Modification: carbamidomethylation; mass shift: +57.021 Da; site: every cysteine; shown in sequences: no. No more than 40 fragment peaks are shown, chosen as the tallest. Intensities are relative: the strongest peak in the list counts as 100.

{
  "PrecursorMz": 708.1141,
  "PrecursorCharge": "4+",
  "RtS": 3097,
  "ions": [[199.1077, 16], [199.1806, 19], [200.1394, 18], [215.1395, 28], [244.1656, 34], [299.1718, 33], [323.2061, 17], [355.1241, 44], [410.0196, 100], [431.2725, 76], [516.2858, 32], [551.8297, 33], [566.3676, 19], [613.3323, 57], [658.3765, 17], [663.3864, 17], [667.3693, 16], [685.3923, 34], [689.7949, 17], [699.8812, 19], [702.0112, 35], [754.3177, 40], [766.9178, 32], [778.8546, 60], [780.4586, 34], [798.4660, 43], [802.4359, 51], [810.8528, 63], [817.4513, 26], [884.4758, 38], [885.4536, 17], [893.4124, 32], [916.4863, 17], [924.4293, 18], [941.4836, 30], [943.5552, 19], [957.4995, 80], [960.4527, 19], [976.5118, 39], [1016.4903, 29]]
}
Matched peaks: y3 431.2725 | y11²⁺ 689.7949 | y12²⁺ 754.3177 | y13²⁺ 810.8528 | y15²⁺ 924.4293 | y17²⁺ 1016.4903 | b2 215.1395 | b6 685.3923 | b7 798.4660 | b6-H2O 667.3693 | b7-H2O 780.4586 | internal LAN 299.1718
Best match: TIQQTLILANILEACEHM(ox)TSDQRK (fairly high, 90%)
Chemical formula: C118H201N35O41S2
Calculated mass: 2828.4161 Da
Precursor error: +4.0 ppm
Intensity explained: 31%
Protein: Exosome complex component RRP40 (EXOSC3, Q9NQT5)
Position in protein: 243-266
Protein's organism: Homo sapiens
Neutral mass: 2828.427 Da

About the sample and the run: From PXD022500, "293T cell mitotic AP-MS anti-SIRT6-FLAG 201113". The material is from Homo sapiens. Conditions of this sample: strain: HEK293T; material: cells; treatment: paclitaxel (mitotic arrest); time: mitosis; medium: DMEM with 10% fetal bovine serum; extract: anti-FLAG immunoprecipitation, in-gel digest. The enzyme used for digestion was trypsin. Instrument: Q Exactive HF (fragmentation by HCD).